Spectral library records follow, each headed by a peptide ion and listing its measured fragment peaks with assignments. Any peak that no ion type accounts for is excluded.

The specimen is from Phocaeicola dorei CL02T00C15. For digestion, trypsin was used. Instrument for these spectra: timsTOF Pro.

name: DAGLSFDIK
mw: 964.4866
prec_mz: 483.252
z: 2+
(244.09) 9 (b3)
(260.20) 11 (y2)
(329.18) 7 (int(AGLS))
(350.13) 13 (int(SFD))
(522.29) 16 (y4)
(591.31) 9 (y5-H2O)
(609.32) 66 (y5)
(722.40) 24 (y6)
(779.43) 100 (y7)
(850.46) 10 (y8)
END
Assignment confidence: 99%

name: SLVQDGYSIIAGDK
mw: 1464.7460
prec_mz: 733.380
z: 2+
(300.19) 44 (b3)
(390.20) 55 (y4)
(428.25) 26 (b4)
(503.28) 85 (y5)
(543.27) 38 (b5)
(583.79) 65 (y11^2)
(616.37) 25 (y6)
(624.82) 58 (y12-NH3^2)
(633.32) 56 (y12^2)
(633.83) 63 (y12^2+i)
(703.40) 48 (y7)
(724.38) 94 (precursor-H2O^2)
(923.50) 24 (y9)
(1038.51) 100 (y10)
(1166.56) 53 (y11)
END
Assignment confidence: 99%

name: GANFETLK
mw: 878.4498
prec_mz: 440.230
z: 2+
(243.11) 9 (b3)
(361.24) 21 (y3)
(391.16) 10 (int(NFE))
(431.72) 20 (precursor-NH3^2)
(472.28) 12 (y4-H2O)
(490.29) 21 (y4)
(619.34) 16 (y5-H2O)
(637.35) 59 (y5)
(733.39) 7 (y6-H2O)
(734.37) 53 (y6-NH3)
(751.40) 100 (y6)
END
Assignment confidence: 98%

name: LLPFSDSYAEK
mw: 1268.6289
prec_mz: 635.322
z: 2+
(227.17) 2 (b2)
(447.19) 5 (int(PFSD))
(464.70) 2 (y8-H2O^2)
(473.71) 2 (y8^2)
(513.24) 10 (y9-H2O^2)
(513.73) 5 (y9-NH3^2)
(522.24) 100 (y9^2)
(578.77) 5 (y10^2)
(597.29) 11 (y5)
(712.31) 2 (y6)
(799.35) 21 (y7)
(946.42) 22 (y8)
(1043.47) 24 (y9)
END
Assignment confidence: 99%